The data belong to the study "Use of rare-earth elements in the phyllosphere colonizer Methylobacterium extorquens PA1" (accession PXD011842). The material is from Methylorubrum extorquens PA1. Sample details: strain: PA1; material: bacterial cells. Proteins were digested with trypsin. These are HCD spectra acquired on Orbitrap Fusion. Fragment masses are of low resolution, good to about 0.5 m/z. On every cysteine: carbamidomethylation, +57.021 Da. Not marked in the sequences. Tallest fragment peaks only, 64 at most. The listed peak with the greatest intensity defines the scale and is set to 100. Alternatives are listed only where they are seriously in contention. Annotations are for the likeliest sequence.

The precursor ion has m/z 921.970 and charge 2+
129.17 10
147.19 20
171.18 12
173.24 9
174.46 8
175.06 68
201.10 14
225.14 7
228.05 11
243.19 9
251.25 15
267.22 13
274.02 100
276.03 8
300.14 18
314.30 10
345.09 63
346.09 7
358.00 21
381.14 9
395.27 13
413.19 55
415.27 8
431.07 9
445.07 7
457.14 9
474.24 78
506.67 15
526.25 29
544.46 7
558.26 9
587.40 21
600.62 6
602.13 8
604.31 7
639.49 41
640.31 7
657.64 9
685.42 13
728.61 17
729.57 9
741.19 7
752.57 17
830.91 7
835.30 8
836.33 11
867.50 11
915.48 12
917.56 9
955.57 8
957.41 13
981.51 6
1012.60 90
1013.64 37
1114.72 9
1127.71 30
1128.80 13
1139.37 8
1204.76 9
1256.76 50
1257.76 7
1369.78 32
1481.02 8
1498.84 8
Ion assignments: 276.03 y2, 413.19 y3, 526.25 y4, 639.49 y5, 752.57 y6, 915.48 y7, 1012.60 y8, 1127.71 y9, 1256.76 y10, 1369.78 y11, 685.42 y11++, 1498.84 y12, 835.30 y14++, 175.06 b1, 274.02 b2, 345.09 b3, 474.24 b4, 587.40 b5, 1204.76 b10, 129.17 y1-H2O, 395.27 y3-H2O, 741.19 y12-H2O++, 147.19 y1 or a1, 640.31 y5 iso1, 1013.64 y8 iso1, 1128.80 y9 iso1, 1257.76 y10 iso1
Potential peptides:
* [+43.0058]-MVAELEDPYILIHEK (0.90)
PTMs: carbamylation on the N-terminus | Elemental formula: C83H131N19O26S | Theoretical neutral mass: 1841.9233 Da | Intensity explained: 69% | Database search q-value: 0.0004 | Order not fixed by the main ion series: E14-K15